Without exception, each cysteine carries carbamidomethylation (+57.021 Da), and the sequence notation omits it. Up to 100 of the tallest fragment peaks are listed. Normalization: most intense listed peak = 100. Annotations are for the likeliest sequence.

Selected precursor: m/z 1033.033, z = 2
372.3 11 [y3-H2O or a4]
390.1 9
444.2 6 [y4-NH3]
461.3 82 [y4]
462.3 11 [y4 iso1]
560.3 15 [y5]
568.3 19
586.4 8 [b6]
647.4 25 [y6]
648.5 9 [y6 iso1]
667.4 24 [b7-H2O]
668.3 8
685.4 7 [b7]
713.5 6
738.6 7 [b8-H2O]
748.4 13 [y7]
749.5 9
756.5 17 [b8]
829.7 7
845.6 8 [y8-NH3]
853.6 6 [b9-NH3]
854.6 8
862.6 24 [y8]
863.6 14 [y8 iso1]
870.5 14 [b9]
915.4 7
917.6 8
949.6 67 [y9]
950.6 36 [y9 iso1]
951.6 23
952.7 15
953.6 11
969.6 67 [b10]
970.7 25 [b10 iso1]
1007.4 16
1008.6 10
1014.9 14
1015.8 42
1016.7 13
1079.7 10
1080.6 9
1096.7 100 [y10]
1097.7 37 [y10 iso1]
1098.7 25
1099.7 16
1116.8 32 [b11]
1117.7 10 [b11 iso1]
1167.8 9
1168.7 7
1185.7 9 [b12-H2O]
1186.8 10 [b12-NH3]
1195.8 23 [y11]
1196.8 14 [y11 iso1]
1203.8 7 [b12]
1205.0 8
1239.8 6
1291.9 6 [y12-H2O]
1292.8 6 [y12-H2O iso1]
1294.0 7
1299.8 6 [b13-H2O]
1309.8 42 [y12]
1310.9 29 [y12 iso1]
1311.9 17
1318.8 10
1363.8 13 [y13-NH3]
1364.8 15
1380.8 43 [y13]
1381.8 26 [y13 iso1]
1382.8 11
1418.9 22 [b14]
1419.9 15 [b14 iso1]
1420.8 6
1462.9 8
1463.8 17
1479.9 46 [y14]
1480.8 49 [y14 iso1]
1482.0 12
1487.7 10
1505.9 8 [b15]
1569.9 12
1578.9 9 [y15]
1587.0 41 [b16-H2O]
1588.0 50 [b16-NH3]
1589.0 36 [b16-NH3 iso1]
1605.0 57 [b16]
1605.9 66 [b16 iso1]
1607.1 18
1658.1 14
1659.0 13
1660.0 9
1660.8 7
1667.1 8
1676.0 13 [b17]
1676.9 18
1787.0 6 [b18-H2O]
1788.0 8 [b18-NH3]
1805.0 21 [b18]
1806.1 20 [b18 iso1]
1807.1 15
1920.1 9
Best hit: SQIASVVANVFSNTSVAENK [0.99]
Mods: none
Explained intensity: 71%
Bonds covered: 14 of 19
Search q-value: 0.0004
Observed mass: 2064.051 Da
Order not fixed by the main ion series: S1-S5, N19-K20

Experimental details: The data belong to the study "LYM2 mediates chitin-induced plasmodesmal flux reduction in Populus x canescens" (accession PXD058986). The sample material stems from Populus tremula x Populus alba. Sample conditions: strain: INRA 717-1B4; material: leaf; extract: chitin bead affinity pull-down, SDS-PAGE gel slice in-gel tryptic digest. Proteins were cut into peptides with trypsin. The peptides were measured on LTQ Orbitrap Velos. Fragments were measured at unit resolution, so match them within 0.5 m/z.